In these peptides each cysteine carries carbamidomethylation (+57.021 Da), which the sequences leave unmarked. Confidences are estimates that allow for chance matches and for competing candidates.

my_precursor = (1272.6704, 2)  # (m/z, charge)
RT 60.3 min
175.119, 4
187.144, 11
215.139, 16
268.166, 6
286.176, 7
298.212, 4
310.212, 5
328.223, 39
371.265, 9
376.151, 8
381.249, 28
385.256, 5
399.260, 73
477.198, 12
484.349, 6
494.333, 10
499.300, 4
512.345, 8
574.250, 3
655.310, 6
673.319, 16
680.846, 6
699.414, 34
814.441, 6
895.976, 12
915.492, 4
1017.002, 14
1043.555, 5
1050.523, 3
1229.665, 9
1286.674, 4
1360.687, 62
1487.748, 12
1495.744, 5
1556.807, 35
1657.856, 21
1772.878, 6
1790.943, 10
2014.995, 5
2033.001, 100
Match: TILAIPYDTPVPGYQTN[+0.9840]TVNPLR (confidence 0.99)
PTMs: deamidation on N17; Chemical formula: C116H182N28O36; Calculated mass: 2543.3272 Da; Cleavages seen: 15 of 22; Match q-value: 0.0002; From protein: Alpha-1,4 glucan phosphorylase (glgP, P73546); Protein positions: 239-261; Stretches of unproven order: T1-I2, P6-Y7, P10-V11, P12-Y14, T18-V19, P21-L22
Peaks accounted for:
y1: 175.12
a2: 187.14
b2: 215.14
int ILA: 298.21
b3-H2O: 310.21
b3: 328.22
a4: 371.27
int PYD: 376.15
b4-H2O: 381.25
y3: 385.26
b4: 399.26
int PYDT: 477.20
a5: 484.35
b5-H2O: 494.33
y4: 499.30
b5: 512.35
int PYDTP: 574.25
int PYDTPV: 673.32
y12²⁺: 680.85
y6: 699.41
y7: 814.44
y8: 915.49
y18²⁺: 1017.00
y9: 1043.56
y12: 1360.69
y14: 1556.81
y15: 1657.86
y16: 1772.88
y18-H2O: 2015.00
y18: 2033.00

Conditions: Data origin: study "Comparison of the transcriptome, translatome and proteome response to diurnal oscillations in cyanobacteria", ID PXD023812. The sample analysed here came from Synechocystis sp. PCC 6803 substr. GT-I. Bead-beating lysis in 8 M urea/TEAB, DTT/CAA reduction-alkylation, Lys-C then trypsin digestion, C18 Sep-Pak cleanup; nanoLC on 50 cm C18 column, 90 min gradient, Q Exactive HF data-dependent Top 8 acquisition. Sample conditions: strain: PCC 6803 substrain GT-I; material: cells; medium: BG-11; setting: turbidostat photobioreactor, artificial day-night light regime, 7% CO2. The proteins were cleaved with trypsin. Instrument and fragmentation method: Q Exactive HF, HCD.